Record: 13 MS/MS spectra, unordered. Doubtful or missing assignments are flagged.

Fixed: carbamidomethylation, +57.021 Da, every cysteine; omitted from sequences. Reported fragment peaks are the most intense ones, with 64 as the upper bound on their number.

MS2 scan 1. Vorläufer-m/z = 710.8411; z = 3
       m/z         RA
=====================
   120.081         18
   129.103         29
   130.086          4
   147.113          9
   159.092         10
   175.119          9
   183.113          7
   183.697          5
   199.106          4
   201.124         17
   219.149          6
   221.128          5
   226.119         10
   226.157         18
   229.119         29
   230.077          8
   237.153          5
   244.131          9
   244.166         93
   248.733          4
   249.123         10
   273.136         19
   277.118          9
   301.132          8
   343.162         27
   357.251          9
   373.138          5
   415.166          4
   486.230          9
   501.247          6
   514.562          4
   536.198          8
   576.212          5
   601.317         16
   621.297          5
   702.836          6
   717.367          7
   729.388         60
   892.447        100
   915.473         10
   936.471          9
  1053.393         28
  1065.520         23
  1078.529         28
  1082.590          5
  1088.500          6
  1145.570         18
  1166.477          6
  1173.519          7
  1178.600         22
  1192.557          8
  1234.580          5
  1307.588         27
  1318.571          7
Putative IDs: no confident match
Precursor neutral mass: 2129.501 Da

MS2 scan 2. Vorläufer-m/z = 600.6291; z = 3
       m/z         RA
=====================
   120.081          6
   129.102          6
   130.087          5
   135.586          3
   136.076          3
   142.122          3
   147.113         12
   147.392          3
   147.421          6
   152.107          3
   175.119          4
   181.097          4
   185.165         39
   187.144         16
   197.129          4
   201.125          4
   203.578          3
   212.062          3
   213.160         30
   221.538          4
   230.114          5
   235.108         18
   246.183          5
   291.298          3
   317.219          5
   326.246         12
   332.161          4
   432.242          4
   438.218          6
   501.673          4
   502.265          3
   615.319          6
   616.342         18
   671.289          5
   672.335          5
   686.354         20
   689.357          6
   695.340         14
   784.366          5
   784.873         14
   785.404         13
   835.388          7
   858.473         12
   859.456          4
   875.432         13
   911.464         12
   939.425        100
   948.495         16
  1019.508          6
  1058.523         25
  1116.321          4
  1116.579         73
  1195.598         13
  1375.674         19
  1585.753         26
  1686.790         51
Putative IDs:
- LTENFHFDLNHDAVK	99%
Source protein: Dedicator of cytokinesis protein 9 isoform X2 (LOC113501518, A0A7E5WEA8)
Precursor neutral mass: 1798.865 Da
Annotation: 1686.790 -> y14 | 1585.753 -> y13 | 1058.523 -> y9 | 187.144 -> a2 | 784.873 -> y13-NH3^2 | 1195.598 -> y10 | 911.464 -> y8 | 147.113 -> y1 | 835.388 -> y14-NH3^2 | 129.102 -> y1-H2O | 120.081 -> imm. F | 784.366 -> y13-H2O^2 | 130.087 -> y1-NH3 | 317.219 -> y3 | 246.183 -> y2 | 197.129 -> b2-H2O | 432.242 -> y4

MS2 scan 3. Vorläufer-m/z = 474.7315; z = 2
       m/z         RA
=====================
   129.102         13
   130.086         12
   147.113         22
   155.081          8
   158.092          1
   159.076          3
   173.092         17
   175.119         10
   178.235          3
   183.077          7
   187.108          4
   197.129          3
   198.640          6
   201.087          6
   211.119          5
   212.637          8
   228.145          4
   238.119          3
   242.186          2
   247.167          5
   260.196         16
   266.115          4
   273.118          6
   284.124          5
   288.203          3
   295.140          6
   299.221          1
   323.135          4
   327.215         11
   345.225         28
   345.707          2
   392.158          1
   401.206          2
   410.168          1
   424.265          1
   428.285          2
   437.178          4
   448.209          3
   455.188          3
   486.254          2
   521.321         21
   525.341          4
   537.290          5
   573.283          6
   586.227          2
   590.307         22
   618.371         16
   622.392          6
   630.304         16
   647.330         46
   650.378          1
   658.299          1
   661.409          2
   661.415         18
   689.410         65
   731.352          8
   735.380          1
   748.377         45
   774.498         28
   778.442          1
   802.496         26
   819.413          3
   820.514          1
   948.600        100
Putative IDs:
- EATGNMGLR	99%
Source protein: Carboxylic ester hydrolase (LOC113497045, A0A7E5VVH3)
Precursor neutral mass: 947.448 Da
Annotation: 647.330 -> y6 | 748.377 -> y7 | 345.225 -> y3 | 590.307 -> y5 | 173.092 -> a2 | 630.304 -> y6-NH3 | 327.215 -> y3-H2O | 175.119 -> y1 | 731.352 -> y7-NH3 | 183.077 -> b2-H2O | 273.118 -> int TGN | 573.283 -> y5-NH3 | 201.087 -> b2 | 284.124 -> b3-H2O | 455.188 -> b5-H2O | 288.203 -> y2 | 819.413 -> y8 | 401.206 -> y8-H2O^2 | 586.227 -> b6-H2O | 158.092 -> y1-NH3

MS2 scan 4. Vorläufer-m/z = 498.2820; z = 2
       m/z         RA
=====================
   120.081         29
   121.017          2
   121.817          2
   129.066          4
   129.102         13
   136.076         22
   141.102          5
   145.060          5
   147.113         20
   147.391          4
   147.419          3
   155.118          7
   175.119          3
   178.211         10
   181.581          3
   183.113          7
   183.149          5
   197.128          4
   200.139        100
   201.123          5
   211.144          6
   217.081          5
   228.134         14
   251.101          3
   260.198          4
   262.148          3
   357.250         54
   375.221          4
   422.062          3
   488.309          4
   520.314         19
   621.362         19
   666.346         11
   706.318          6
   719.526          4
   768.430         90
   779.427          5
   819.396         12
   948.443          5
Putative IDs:
- NIFTYPIK	95%
Source protein: Uncharacterized protein LOC113498787 (LOC113498787, A0A7E5W2J8)
Precursor neutral mass: 994.549 Da
Annotation: 200.139 -> a2 | 768.430 -> y6 | 357.250 -> y3 | 120.081 -> imm. F | 136.076 -> imm. Y | 147.113 -> y1 | 520.314 -> y4 | 621.362 -> y5 | 228.134 -> b2 | 129.102 -> y1-H2O | 211.144 -> int PI | 183.149 -> int PI-CO | 260.198 -> y2

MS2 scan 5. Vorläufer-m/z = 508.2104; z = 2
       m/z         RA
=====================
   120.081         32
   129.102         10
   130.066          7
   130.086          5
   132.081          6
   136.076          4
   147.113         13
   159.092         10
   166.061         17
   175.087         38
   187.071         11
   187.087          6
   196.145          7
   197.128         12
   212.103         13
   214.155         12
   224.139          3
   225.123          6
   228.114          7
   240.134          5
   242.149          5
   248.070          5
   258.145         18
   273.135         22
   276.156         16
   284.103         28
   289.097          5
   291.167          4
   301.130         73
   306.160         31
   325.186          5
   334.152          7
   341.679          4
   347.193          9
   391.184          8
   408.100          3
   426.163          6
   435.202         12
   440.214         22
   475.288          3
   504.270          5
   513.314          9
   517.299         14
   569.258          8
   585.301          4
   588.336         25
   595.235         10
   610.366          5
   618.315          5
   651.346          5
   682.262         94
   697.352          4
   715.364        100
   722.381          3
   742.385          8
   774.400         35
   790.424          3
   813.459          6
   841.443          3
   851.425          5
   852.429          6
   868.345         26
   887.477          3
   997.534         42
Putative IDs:
- FWSCCQK	90%
Precursor neutral mass: 1014.406 Da
Annotation: 682.262 -> y5 | 120.081 -> imm. F | 306.160 -> a2 | 868.345 -> y6 | 258.145 -> y2-NH3 | 147.113 -> y1 | 435.202 -> y3 | 159.092 -> imm. W | 129.102 -> y1-H2O | 595.235 -> y4 | 334.152 -> b2 | 426.163 -> y6-NH3^2 | 130.086 -> y1-NH3 | 408.100 -> int SCC

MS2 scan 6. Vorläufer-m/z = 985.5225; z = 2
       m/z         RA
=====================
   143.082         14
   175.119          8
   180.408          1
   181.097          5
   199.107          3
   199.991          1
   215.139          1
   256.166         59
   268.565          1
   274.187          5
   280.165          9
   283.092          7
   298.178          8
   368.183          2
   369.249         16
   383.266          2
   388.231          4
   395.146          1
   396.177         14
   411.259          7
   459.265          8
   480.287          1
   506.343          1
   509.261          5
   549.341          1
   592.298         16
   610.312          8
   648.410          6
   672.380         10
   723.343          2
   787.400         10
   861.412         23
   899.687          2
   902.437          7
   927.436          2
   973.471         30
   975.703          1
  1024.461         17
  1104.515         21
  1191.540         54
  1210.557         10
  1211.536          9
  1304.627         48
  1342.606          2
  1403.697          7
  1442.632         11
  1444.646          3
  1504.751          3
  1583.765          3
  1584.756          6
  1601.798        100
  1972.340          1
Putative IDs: not identified
Precursor neutral mass: 1969.030 Da

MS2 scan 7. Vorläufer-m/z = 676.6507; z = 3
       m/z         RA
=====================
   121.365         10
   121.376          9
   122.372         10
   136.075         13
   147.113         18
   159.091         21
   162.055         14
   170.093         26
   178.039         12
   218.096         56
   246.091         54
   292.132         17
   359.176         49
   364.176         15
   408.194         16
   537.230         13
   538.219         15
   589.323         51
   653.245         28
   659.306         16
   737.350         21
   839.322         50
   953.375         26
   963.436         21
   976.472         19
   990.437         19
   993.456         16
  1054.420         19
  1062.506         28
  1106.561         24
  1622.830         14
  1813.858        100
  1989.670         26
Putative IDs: not identified
Precursor neutral mass: 2026.930 Da

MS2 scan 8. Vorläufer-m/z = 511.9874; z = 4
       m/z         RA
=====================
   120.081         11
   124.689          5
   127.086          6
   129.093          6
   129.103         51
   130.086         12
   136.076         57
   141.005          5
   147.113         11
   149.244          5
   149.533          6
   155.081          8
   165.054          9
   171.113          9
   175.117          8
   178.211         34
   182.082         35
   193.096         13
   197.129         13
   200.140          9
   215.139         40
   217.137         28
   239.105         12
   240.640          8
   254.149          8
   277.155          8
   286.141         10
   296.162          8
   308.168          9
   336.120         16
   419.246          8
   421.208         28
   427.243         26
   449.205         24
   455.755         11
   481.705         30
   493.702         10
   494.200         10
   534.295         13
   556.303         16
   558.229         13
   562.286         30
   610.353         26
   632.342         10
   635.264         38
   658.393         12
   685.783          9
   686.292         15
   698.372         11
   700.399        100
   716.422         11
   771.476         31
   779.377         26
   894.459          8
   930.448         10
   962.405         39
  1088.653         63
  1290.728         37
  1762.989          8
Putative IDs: no peptide assigned
Precursor neutral mass: 2043.920 Da

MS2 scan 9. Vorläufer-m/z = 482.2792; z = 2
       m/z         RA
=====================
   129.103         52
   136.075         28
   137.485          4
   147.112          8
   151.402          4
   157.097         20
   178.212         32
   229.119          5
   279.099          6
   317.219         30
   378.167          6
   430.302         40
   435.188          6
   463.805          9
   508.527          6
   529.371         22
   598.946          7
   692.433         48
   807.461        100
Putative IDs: unassigned
Precursor neutral mass: 962.544 Da

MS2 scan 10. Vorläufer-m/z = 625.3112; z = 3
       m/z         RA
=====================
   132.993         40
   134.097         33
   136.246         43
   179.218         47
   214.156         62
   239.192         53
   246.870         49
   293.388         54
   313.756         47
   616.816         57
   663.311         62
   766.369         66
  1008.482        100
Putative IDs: none found
Precursor neutral mass: 1872.912 Da

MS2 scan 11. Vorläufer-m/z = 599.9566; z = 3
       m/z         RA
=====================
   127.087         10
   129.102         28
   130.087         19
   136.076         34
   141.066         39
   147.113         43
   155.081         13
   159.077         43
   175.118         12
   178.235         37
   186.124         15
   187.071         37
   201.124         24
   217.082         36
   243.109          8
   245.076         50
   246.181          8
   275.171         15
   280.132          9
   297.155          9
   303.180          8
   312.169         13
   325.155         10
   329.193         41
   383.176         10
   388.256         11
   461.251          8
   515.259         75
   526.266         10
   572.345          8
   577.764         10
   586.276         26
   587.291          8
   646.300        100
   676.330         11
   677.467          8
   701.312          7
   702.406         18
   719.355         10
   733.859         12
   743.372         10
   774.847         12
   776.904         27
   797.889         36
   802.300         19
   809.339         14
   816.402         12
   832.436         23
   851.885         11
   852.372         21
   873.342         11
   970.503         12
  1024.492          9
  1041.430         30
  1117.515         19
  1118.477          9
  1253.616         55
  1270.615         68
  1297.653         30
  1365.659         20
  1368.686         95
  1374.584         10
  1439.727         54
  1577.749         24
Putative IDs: no reliable match
Precursor neutral mass: 1796.848 Da

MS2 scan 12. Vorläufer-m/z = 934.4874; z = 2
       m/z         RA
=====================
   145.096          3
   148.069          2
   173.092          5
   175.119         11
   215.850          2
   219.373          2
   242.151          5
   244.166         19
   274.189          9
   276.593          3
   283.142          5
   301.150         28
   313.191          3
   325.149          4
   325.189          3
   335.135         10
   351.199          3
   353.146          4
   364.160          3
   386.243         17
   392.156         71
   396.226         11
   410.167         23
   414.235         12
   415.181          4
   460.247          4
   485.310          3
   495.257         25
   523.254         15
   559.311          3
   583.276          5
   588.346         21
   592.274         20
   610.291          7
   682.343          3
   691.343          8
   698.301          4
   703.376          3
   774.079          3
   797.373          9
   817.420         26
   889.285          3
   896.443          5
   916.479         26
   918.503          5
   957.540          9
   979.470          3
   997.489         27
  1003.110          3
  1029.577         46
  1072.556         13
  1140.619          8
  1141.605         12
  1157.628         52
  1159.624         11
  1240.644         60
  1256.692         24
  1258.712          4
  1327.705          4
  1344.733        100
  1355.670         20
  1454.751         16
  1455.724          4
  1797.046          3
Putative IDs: none found
Precursor neutral mass: 1866.960 Da

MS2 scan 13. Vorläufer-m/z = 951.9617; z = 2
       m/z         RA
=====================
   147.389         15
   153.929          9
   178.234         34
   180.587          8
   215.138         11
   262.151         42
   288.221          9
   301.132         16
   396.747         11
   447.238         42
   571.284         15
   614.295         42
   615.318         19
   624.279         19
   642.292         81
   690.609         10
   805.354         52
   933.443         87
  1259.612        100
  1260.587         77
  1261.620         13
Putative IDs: none found
Precursor neutral mass: 1901.909 Da

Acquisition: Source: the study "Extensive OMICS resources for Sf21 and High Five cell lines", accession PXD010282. The study covers Spodoptera frugiperda and Trichoplusia ni. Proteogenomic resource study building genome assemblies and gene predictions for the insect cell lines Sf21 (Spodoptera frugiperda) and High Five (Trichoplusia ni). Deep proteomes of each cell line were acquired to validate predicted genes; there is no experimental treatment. Proteins were cut into peptides with trypsin. Peaks come from MaxQuant's processed lists, in which most multiply charged fragments are given as 1+.